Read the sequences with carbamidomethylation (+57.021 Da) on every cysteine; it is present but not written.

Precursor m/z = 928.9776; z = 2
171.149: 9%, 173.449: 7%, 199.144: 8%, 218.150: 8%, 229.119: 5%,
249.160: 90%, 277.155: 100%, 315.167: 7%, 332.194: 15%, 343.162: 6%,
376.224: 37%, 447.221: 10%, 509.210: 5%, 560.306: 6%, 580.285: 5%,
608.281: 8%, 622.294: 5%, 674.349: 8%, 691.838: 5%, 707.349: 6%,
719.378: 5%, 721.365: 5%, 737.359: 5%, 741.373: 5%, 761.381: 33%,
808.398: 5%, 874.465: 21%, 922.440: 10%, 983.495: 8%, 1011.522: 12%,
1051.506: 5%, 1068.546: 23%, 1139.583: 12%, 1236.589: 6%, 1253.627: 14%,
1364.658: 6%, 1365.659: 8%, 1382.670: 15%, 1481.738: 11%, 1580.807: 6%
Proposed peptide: YIVVENAGHISNLDNAK
Match confidence: 99%
Alternatives: none in contention
Molecular formula: C81H129N23O27
Monoisotopic mass: 1855.9428 Da
Mass error: -1.2 ppm
Cleavages seen: 14 of 16
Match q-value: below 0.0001
From protein: Hydrolase, alpha/beta domain protein (HMPREF0397_0973, D5RCN8)
Location: 232-248
Taxon: Fusobacterium nucleatum
Residues whose order the peaks leave open: Y1-I2, A16-K17
What each peak is: 171.15: internal VV-28, 199.14: internal VV, 218.15: y2, 229.12: internal VE, 249.16: a2, 277.16: b2, 315.17: y3-17, 332.19: y3, 343.16: internal VEN, 376.22: b3, 447.22: y4, 560.31: y5, 674.35: y6, 691.84: y13(2+), 741.37: y14(2+), 761.38: y7, 874.47: y8, 983.50: b9, 1011.52: y9, 1068.55: y10, 1139.58: y11, 1236.59: y12-17, 1253.63: y12, 1364.66: y13-18, 1365.66: y13-18+i, 1382.67: y13, 1481.74: y14, 1580.81: y15

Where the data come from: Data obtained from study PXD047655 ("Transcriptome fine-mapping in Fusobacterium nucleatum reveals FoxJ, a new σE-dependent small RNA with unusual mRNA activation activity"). The sample under study is from Fusobacterium nucleatum subsp. nucleatum ATCC 23726. Experimental condition: strain: ATCC 23726; material: cells; genome: NZ_CP028109.1. Peptides were generated by digestion with trypsin. Recorded with HCD fragmentation (instrument: Orbitrap Fusion).